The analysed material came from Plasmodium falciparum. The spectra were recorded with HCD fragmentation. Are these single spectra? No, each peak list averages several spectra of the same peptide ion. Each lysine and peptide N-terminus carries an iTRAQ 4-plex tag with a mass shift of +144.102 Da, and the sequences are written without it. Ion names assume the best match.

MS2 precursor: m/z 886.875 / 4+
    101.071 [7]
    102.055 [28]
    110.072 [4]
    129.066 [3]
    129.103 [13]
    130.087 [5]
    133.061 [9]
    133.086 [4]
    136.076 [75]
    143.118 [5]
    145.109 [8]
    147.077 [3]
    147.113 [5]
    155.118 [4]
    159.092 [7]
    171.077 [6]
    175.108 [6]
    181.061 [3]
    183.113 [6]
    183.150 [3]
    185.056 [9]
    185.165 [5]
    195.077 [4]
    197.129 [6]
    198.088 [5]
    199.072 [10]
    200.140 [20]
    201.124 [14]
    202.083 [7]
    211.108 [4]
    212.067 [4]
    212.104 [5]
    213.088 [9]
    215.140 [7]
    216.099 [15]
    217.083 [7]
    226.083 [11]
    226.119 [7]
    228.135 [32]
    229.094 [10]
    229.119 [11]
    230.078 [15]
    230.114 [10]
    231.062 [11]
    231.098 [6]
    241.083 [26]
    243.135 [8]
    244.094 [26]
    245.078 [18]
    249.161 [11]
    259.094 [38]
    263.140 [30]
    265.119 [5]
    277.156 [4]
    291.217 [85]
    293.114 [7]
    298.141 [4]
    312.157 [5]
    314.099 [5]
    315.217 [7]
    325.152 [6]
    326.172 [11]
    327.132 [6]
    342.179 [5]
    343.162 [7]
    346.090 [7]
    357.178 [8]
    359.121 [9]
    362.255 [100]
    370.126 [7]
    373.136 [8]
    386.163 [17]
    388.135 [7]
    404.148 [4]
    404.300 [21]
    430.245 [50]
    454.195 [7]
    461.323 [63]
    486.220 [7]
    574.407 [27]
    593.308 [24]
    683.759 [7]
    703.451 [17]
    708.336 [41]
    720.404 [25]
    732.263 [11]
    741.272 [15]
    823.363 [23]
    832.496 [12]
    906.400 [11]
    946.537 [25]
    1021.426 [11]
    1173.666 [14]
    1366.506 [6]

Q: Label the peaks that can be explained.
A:
y1 +K: 291.217
y2 +A: 362.255
y3 +V: 461.323
y4 +L: 574.407
y5 +E: 703.451
y6 +E: 832.496
y7 +N: 946.537
y9 +NL: 1173.666
b2 +GL: 315.217
b3 +D: 430.245
b4 +Y: 593.308
b5 +D: 708.336
b6 +D: 823.363
b7-98: 906.400
b8-98: 1021.426
b11-98: 1366.506
internal IN-28: 200.140
internal LD-28: 201.124
internal EL-28: 215.140
internal NE-28: 216.099
internal DE-28: 217.083
internal NE-18: 226.083
internal IN: 228.135
internal LD: 229.119
internal DD: 231.062
internal EE-28: 231.098
internal EE-18: 241.083
internal EL: 243.135
internal NE: 244.094
internal DE: 245.078
internal YI-28: 249.161
internal EE: 259.094
internal EY-28: 265.119
internal YI: 277.156
internal EY: 293.114
internal NLN: 342.179
internal DDD: 346.090
internal LNE: 357.178
internal EEE-18: 370.126
internal NEE: 373.136
internal EEE: 388.135
internal LNEE: 486.220
imm. E: 102.055
imm. Y: 136.076
intact tag: 145.109

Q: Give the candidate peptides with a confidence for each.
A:
* GLDYDDT[+79.9663]DDDDDEEEEYINLNEELVAK (prob. 0.98)